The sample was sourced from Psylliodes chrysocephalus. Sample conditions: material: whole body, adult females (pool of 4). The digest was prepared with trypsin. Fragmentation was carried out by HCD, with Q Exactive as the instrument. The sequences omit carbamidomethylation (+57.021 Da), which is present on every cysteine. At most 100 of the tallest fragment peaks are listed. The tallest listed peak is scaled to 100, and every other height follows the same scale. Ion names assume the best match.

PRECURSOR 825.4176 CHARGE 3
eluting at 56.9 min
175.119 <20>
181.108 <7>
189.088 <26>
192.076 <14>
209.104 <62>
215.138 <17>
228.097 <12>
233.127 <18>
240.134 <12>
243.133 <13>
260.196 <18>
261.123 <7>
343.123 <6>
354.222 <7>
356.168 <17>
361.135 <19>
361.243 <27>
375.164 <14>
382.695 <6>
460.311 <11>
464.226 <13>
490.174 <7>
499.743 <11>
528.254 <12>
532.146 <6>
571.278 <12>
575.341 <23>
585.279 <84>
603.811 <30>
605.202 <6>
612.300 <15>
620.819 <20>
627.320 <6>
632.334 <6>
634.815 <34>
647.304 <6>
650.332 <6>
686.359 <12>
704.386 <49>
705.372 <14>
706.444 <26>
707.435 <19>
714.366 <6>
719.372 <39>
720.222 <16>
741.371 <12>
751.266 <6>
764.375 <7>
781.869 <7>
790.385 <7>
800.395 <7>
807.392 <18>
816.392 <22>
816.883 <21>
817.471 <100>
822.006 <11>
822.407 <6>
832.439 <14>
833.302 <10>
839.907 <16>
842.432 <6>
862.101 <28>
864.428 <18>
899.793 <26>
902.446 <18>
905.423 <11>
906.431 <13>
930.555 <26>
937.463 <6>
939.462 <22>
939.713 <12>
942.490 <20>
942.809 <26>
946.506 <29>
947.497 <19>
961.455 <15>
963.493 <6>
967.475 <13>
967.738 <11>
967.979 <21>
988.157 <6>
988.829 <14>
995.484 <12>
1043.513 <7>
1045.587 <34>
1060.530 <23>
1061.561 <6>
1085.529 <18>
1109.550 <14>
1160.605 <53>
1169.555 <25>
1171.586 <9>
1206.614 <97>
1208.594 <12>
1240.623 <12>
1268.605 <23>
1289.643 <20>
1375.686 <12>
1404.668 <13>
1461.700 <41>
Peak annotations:
632.334  y5
719.372  y6 +S
946.506  y8 +NI
1109.550  y9 +Y
1206.614  y10 +P
603.811  y10++
209.104  b2 +AH
356.168  b3 +F
627.320  b6 +TLG
764.375  b7 +H
382.695  b7++
464.226  b8++ +Y
499.743  b9++ +A
528.254  b10++ +G
1169.555  b11 +N
585.279  b11++
1268.605  b12 +V
634.815  b12++
1043.513  b19++
181.108  a2
1240.623  a12
375.164  PYN internal
Best hit: AHFTLGHYAGNVPYNISGWLEK (high, 98%)
PTMs: none
Elemental formula: C116H164N30O31
Precursor mass error: +5.3 ppm
Bond coverage: 14 of 21
Protein: Myosin heavy chain, muscle (PSYICH_LOCUS1747, A0A9P0CBR1)
Taxon: Psylliodes chrysocephalus
Precursor neutral mass: 2473.231 Da
Peptide ends: one end was not made by the enzyme
Residues whose order the peaks leave open: A1-H2, T4-G6, N15-I16, G18-W19, L20-K22